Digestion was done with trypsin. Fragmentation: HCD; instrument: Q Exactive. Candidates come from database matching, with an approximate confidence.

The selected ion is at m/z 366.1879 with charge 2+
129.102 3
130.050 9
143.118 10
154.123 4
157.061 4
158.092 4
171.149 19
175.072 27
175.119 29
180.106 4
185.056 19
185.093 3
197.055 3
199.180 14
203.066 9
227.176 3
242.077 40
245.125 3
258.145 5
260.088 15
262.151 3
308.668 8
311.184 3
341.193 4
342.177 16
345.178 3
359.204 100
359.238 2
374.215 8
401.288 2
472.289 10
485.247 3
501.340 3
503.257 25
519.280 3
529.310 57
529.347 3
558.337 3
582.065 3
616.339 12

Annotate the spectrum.
y1 +R = 175.119, y2 +S = 262.151, y3 +P = 359.204, y4 +L = 472.289, y5 +G = 529.310, y6 +S = 616.339, b2 +DS = 203.066, b3 +G = 260.088, y1-NH3 = 158.092, y2-NH3 = 245.125, y3-H2O = 341.193, y3-NH3 = 342.177, b2-H2O = 185.056, b3-H2O = 242.077, a2 = 175.072, int(PS) = 185.093, int(SGL) = 258.145

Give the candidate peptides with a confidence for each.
{"DSGLPSR": "99%"}

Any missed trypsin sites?
Zero missed sites.

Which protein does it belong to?
OmpA-like domain-containing protein (THSYN_09905, A0A2K8U6Q7), residues 90 to 96.

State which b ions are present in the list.
b2 and b3.

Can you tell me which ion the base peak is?
You are looking at y3 at m/z 359.204, which corresponds to the last 3 residues (PSR), charge 1+.